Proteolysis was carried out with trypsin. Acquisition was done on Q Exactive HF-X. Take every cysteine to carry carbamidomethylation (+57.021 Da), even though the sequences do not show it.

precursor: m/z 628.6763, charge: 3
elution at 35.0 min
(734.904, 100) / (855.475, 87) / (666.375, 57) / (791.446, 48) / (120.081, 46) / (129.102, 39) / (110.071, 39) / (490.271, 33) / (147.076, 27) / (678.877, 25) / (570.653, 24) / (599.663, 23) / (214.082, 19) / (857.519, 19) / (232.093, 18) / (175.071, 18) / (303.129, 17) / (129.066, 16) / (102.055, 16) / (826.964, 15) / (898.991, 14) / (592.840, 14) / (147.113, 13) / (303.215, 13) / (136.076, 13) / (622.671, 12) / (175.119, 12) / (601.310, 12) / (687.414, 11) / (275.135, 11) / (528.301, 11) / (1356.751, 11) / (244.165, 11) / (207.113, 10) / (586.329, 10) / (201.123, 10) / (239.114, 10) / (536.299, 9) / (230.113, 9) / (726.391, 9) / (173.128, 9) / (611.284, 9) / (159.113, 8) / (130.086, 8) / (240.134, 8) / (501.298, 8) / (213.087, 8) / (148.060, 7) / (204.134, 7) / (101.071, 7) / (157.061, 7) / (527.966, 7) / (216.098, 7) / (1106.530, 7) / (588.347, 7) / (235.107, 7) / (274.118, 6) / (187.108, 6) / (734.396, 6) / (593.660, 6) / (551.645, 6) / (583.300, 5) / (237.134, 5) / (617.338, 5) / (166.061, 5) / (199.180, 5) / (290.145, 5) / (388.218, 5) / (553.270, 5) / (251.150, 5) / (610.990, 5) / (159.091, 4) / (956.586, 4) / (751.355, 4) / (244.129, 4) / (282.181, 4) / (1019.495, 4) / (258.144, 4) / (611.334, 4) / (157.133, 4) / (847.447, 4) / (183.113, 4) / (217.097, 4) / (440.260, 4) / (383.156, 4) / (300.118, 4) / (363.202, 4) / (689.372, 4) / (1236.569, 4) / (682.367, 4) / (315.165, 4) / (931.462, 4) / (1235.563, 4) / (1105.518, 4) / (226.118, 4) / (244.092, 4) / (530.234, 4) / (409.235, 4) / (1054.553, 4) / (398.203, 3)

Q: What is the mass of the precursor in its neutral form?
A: 1883.007 Da, which is the difference m/z − 1.00728 multiplied by 3.

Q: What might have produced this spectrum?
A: SSGALHFLGRVSRPLSAE
Certainty: 0.99
Next best: nothing close

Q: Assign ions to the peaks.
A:
mz,ion
101.07,internal GA-CO
102.06,E immonium
110.07,H immonium
120.08,F immonium
129.07,internal GA
147.08,a2
148.06,y1
157.06,b2-H2O
159.11,internal VS-CO
173.13,internal LS-CO
175.07,b2
183.11,internal LS-H2O
187.11,internal VS
201.12,internal LS
214.08,b3-H2O
216.10,internal SGA
232.09,b3
251.15,internal LH
275.14,a4
303.13,b4
398.20,b5-H2O
440.26,internal VSRP
536.30,y10++
551.65,y15+++
553.27,b6
570.65,y16+++
592.84,y11++
599.66,y17+++
622.67,prec-H2O+++
666.38,y12++
726.39,y13-NH3++
734.90,y13++
791.45,y14++
826.96,y15++
855.48,y16++
898.99,y17++
1054.55,y10-NH3